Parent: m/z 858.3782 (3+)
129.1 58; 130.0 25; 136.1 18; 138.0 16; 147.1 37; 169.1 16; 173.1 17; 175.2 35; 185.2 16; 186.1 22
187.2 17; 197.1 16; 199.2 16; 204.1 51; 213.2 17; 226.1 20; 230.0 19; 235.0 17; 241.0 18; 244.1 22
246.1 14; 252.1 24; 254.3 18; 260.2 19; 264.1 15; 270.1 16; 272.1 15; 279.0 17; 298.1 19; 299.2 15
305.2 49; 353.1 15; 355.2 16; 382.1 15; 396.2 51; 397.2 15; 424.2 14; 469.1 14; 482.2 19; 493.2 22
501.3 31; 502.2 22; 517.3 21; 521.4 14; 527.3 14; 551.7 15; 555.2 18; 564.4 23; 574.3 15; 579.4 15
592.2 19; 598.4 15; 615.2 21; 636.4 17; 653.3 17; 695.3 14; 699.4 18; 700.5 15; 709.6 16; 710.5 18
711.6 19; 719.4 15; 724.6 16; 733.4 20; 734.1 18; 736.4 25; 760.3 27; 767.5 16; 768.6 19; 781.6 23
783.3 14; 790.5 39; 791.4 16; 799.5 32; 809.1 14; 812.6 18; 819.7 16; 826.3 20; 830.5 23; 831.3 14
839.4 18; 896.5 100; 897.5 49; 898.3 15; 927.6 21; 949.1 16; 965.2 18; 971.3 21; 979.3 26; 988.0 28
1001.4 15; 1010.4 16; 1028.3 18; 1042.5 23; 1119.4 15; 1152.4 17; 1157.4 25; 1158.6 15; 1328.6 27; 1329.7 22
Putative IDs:
- DGSTRLS[+79.9663]LDDDGNHNPPSNPVTGK [favoured]
- DGS[+79.9663]TRLSLDDDGNHNPPSNPVTGK [outside chance]
- DGST[+79.9663]RLSLDDDGNHNPPSNPVTGK [outside chance]
The fragments leave the site open.
Protein's organism: Mus musculus
Ion assignments for the leading candidate: 129.1 is y1-18, 147.1 is y1, 173.1 is b2, 204.1 is y2, 305.2 is y3, 501.3 is y5, 517.3 is b5, 574.3 is y11^2, 579.4 is b11-98^2, 598.4 is y6-17, 615.2 is y6, 699.4 is b7-98, 733.4 is b14-98^2, 790.5 is b15-98^2, 799.5 is y8, 896.5 is y9, 897.5 is y9 M+1, 927.6 is b17-18^2 or b9-98, 988.0 is b19-98^2, 1010.4 is y10, 1042.5 is b10-98, 1157.4 is y21^2 or b11-98, 1328.6 is b13-98, 1329.7 is b13-98 M+1

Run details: Species: Mus musculus. The mass spectrometer used for acquisition was Orbitrap Fusion Lumos. Fragments were measured at unit resolution, so match them within 0.5 m/z.